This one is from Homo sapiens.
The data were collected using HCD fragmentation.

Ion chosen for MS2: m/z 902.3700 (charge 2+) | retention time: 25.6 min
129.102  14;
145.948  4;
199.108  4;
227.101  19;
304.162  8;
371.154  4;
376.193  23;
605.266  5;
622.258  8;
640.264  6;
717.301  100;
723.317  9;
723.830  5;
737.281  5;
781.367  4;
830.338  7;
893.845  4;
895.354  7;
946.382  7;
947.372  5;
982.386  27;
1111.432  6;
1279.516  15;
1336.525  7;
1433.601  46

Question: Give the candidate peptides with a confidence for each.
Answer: GSPEPGPAESSADMDGSGR
Conf.: probable, 90%

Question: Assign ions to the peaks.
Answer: 199.108 is internal-PE-CO, 227.101 is internal-PE, 371.154 is b(4), 376.193 is y(4), 622.258 is y(6), 640.264 is y(13)^2, 717.301 is y(15)^2, 737.281 is y(7), 830.338 is y(17)^2, 895.354 is y(9), 982.386 is y(10), 1111.432 is y(11), 1279.516 is y(13), 1336.525 is y(14), 1433.601 is y(15)

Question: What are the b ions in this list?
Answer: b4.

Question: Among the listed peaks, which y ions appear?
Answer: y4, y6, y7, y9, y10, y11, y13, y14, y15 and y17.

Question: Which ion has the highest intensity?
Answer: The m/z 717.301 peak is y(15)^2, meaning the last 15 residues (PGPAESSADMDGSGR), charge 2+.

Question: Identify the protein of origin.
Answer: Synemin (SYNM, O15061), residues 1201 to 1219.